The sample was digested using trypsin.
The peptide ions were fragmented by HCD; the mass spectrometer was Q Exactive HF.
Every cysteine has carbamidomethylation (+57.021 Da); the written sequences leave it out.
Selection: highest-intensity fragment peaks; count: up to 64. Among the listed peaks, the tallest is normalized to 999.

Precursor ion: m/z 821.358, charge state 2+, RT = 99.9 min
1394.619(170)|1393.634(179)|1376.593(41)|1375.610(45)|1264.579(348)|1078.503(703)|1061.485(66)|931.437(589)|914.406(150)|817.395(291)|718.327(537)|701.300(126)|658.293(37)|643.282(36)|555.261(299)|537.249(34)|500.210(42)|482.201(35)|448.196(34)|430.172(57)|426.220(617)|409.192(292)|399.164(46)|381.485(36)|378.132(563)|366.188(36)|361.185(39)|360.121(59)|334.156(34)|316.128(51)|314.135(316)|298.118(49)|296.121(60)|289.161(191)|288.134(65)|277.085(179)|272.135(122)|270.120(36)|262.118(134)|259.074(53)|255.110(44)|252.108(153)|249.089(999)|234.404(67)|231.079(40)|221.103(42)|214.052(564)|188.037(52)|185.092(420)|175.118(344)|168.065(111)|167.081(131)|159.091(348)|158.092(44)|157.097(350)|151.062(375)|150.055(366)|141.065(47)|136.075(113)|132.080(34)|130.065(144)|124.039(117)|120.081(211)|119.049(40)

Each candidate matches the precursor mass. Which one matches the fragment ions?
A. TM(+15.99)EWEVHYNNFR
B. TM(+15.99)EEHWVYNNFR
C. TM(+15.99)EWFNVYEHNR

TM(+15.99)EWFNVYEHNR, option C. Ion matches (b and y): 6 for A, 5 for B and 12 for C.

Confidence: secure, 99%
Annotated peaks:
- imm. F, 120.081
- imm. Y, 136.075
- y1-NH3, 158.092
- imm. W, 159.091
- y1, 175.118
- b2-CH4SO, 185.092
- b2-H2O, 231.079
- b2, 249.089
- int. HN, 252.108
- int. M(+15.99)E-H2O, 259.074
- int. FN, 262.118
- y2-NH3, 272.135
- int. M(+15.99)E, 277.085
- int. EW-CO, 288.134
- y2, 289.161
- int. EW-H2O, 298.118
- b3-CH4SO, 314.135
- int. EW, 316.128
- int. WF, 334.156
- b3-H2O, 360.121
- int. FNV, 361.185
- b3, 378.132
- y3-NH3, 409.192
- y3, 426.220
- int. YEH, 430.172
- int. WFN, 448.196
- b4-CH4SO, 500.210
- y4-H2O, 537.249
- y4, 555.261
- y5-NH3, 701.300
- y5, 718.327
- y6, 817.395
- y7-NH3, 914.406
- y7, 931.437
- y8-NH3, 1061.485
- y8, 1078.503
- y9, 1264.579
- y10-H2O, 1375.610
- y10-NH3, 1376.593
- y10, 1393.634